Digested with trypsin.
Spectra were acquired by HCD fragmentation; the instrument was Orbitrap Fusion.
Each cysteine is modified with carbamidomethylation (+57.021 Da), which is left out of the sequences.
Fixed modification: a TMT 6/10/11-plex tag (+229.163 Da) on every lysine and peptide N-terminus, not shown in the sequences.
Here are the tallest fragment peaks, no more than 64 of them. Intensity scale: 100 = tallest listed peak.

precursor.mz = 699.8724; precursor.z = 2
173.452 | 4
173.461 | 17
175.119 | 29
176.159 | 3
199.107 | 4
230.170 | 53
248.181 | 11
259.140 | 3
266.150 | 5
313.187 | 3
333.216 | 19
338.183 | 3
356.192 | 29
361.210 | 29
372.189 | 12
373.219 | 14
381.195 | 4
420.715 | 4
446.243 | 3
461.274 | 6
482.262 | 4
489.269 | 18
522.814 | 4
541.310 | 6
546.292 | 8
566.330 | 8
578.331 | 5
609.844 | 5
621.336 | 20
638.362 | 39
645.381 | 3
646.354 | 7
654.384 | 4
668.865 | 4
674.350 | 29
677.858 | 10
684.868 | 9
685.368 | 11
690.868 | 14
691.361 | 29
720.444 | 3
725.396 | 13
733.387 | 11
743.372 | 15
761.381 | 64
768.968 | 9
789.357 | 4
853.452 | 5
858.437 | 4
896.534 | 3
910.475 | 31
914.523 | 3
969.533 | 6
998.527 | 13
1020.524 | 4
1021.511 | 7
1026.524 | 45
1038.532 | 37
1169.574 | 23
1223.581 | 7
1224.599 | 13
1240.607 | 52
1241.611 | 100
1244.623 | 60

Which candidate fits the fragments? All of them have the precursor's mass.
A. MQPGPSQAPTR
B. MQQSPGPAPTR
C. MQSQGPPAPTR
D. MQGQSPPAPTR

MQGQSPPAPTR, option D.

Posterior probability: 99%
Peak labels:
175.119: y1+
199.107: internal PT
230.170: cleaved tag
259.140: y2-NH3+
266.150: internal PPA
333.216: a1+
356.192: y3-NH3+
361.210: b1+
373.219: y3+
461.274: a2+
489.269: b2+
541.310: y5+
546.292: b3+
621.336: y6-NH3+
638.362: y6+
646.354: a4+
674.350: b4+
690.868: precursor-H2O++
691.361: precursor-NH3++
725.396: y7+
733.387: a5+
743.372: b5-H2O+
761.381: b5+
853.452: y8+
858.437: b6+
910.475: y9+
998.527: a8+
1020.524: y10-H2O+
1021.511: y10-NH3+
1026.524: b8+
1038.532: y10+